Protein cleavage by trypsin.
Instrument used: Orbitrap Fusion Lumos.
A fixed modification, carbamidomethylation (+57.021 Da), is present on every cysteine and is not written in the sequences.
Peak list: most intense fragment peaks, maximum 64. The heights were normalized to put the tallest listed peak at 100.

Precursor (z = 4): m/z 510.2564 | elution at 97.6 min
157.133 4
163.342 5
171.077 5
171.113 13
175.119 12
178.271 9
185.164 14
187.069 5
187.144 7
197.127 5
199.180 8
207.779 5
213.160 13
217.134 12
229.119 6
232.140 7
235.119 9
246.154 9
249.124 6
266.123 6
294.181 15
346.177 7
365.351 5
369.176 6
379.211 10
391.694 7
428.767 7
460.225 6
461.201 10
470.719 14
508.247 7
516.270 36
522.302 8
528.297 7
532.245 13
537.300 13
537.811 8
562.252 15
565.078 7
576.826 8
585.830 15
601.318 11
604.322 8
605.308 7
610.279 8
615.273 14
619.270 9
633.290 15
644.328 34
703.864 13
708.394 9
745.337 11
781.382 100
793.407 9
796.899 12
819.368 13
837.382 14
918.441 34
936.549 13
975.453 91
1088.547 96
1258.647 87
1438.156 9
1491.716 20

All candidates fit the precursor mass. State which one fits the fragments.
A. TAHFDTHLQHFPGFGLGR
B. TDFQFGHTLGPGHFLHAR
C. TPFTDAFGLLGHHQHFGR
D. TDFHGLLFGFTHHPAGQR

Choose C, TPFTDAFGLLGHHQHFGR.

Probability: 0.99
Identified fragments: y1 175.119, y2 232.140, y3 379.211, y4 516.270, y5 644.328, y6 781.382, y7 918.441, y8 975.453, y9 1088.547, y10²⁺ 601.318, y11 1258.647, b3 346.177, b5 562.252, b6 633.290, b8 837.382, b14³⁺ 508.247, b6-H2O 615.273, b8-H2O 819.368, a2 171.113, internal FT 249.124, internal HQ 266.123, internal PFTD 461.201